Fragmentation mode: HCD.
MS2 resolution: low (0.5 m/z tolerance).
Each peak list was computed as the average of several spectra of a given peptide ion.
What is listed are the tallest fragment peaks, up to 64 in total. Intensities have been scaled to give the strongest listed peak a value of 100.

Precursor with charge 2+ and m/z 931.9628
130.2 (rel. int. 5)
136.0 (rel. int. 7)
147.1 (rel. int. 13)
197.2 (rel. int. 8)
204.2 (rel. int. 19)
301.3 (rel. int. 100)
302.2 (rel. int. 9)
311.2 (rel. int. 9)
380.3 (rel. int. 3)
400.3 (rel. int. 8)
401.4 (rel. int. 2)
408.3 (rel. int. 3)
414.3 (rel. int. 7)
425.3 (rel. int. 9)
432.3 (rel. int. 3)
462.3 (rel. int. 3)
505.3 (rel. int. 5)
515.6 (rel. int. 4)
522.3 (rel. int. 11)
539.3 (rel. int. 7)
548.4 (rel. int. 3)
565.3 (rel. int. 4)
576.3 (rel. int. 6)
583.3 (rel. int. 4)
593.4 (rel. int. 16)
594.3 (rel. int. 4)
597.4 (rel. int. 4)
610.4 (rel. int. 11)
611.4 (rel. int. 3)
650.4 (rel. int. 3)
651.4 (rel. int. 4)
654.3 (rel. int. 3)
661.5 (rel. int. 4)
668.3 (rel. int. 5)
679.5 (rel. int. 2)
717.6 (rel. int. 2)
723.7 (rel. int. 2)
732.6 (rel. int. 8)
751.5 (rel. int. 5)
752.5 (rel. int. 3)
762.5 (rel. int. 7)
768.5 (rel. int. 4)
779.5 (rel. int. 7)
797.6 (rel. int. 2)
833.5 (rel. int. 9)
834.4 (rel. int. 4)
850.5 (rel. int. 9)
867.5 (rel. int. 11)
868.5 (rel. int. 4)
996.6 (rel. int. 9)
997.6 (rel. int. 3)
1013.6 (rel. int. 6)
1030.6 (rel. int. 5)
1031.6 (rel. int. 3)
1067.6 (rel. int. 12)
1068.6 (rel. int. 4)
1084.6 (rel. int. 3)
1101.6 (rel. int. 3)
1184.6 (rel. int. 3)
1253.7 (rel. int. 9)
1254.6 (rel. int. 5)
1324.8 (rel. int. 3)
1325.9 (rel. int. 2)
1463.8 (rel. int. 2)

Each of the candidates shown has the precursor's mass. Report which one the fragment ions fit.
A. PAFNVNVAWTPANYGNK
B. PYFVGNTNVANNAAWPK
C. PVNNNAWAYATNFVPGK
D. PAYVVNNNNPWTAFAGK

C, sequence PVNNNAWAYATNFVPGK.

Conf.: 99%
Labelled peaks: 130.2 y1-NH3, 136.0 immonium Y, 147.1 y1, 197.2 b2, 204.2 y2, 301.3 y3, 311.2 b3, 400.3 y4, 401.4 y4 isotope, 425.3 b4, 522.3 b5-NH3, 539.3 b5, 593.4 b6-NH3, 594.3 b6-NH3 isotope, 610.4 b6, 611.4 b6 isotope, 661.5 y6, 762.5 y7, 768.5 a7, 779.5 b7-NH3, 833.5 y8, 834.4 y8 isotope, 850.5 b8-NH3, 867.5 b8, 868.5 b8 isotope, 996.6 y9, 997.6 y9 isotope, 1013.6 b9-NH3, 1030.6 b9, 1031.6 b9 isotope, 1067.6 y10, 1068.6 y10 isotope, 1084.6 b10-NH3, 1101.6 b10, 1184.6 b11-H2O, 1253.7 y11, 1254.6 y11 isotope, 1324.8 y12, 1325.9 y12 isotope, 1463.8 b13